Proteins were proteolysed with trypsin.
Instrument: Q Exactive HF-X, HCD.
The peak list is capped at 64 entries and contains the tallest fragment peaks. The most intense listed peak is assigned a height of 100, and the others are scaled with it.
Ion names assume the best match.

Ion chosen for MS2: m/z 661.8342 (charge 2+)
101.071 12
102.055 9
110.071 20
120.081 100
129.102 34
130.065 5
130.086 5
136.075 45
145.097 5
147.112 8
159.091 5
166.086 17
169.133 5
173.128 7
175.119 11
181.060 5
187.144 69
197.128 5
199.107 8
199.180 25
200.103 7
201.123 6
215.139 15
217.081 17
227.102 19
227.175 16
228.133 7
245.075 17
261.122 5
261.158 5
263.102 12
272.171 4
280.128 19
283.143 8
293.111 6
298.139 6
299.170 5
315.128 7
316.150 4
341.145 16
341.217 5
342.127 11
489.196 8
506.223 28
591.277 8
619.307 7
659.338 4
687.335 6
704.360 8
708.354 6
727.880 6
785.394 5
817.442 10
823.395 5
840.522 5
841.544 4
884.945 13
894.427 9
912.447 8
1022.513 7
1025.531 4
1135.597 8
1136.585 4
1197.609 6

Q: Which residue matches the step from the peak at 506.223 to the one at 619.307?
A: Here the gap is 113.084, a match for leucine or isoleucine (L/I) with its residue mass of 113.084.

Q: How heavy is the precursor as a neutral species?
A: 1321.654 Da = 2 × (m/z − 1.00728).

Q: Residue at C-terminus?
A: That is phenylalanine (F).

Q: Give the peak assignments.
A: 166.086 -> y1 | 280.128 -> y2 | 506.223 -> y4 | 619.307 -> y5 | 227.175 -> b2 | 704.360 -> b6 | 817.442 -> b7 | 263.102 -> y2-17 | 489.196 -> y4-17 | 687.335 -> b6-17 | 1025.531 -> b9-18 | 199.180 -> a2 | 299.170 -> int. ANL | 315.128 -> int. EAN | 341.145 -> int. PEN | 102.055 -> immonium E | 120.081 -> immonium F | 136.075 -> immonium Y

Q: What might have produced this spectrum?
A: LLYEANLPENF
Confidence: 99%

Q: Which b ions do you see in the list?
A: b2, b6 and b7.

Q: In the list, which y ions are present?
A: y1, y2, y4 and y5.

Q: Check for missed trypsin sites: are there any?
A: No, none.

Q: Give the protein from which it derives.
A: Stromal membrane-associated protein 1 (SMAP1, Q8IYB5), residues 96 to 106.